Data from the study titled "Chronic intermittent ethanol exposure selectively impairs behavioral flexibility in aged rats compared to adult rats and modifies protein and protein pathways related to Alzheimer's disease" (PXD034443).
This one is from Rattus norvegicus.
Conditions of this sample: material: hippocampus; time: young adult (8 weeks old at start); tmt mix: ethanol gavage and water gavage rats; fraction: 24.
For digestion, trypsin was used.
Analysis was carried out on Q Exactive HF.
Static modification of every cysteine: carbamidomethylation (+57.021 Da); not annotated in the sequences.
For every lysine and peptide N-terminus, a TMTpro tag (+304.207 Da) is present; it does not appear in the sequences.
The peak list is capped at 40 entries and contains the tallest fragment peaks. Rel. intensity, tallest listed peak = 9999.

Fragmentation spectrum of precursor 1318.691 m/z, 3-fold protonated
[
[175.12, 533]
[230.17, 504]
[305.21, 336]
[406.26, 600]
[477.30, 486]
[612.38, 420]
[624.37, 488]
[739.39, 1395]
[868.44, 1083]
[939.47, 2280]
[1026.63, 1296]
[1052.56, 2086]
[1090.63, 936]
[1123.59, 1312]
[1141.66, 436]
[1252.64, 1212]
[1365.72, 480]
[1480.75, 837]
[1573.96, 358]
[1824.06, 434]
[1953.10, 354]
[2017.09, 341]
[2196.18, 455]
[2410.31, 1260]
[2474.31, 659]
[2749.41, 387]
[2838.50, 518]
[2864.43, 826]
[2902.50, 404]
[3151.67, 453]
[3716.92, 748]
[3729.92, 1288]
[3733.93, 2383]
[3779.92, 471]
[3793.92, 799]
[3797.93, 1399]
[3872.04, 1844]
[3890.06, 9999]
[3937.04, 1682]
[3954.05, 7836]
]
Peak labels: y1 175.12, intact tag 305.21, b1 406.26, b2 477.30, y5-64 612.38, b3 624.37, b4 739.39, b5 868.44, b6 939.47, y9-64 1026.63, b7 1052.56, y9 1090.63, b8 1123.59, y10-64 1141.66, b9 1252.64, b10 1365.72, b11 1480.75, y11-64 1573.96, y13-64 1824.06, y14-64 1953.10, y14 2017.09, y16-64 2196.18, y18-64 2410.31, y18 2474.31, b19 2749.41, y22-64 2838.50, b20 2864.43, y22 2902.50, y25-64 3151.67, b28 3779.92, parent 3954.05
Top candidate: TAFDEAIAELDTLNEESYKDSTLIM[Oxidation]QLLR (firm, 99%)
PTMs: oxidation on M25; Elemental formula: C161[13C]14H283N37[15N]4O59S; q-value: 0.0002; Protein match: 14-3-3 protein beta/alpha (Ywhab, P35213); Location: 196-224; Neutral mass: 3953.051 Da; Order not shown by the fragments: T12-E15, E16-K19, S21-L28